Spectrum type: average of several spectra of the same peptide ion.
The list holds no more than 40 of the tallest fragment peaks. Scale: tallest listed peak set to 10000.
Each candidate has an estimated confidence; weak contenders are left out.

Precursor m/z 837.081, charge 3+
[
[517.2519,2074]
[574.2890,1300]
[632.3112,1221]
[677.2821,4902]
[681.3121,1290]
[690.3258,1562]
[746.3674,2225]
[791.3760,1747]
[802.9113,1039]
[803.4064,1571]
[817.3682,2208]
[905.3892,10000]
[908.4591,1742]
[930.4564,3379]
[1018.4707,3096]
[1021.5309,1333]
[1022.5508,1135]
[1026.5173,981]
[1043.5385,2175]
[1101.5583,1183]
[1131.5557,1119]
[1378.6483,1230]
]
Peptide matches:
1) LFNQANEILGYDLLDLC(cam)TN(deam)GPK (fairly high)
Order taken from the database: L1-A5, N6-E7, G10-D12, D15-L16, T18-K22
Marked peaks:
- 517.25: y5
- 574.29: b5
- 677.28: y6
- 817.37: b7
- 905.39: y8
- 930.46: b8
- 1018.47: y9
- 1026.52: b9-NH3
- 1043.54: b9
- 1131.56: y10
- 1378.65: b12

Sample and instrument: The sample is from Zea mays. Fragmentation was done with CID.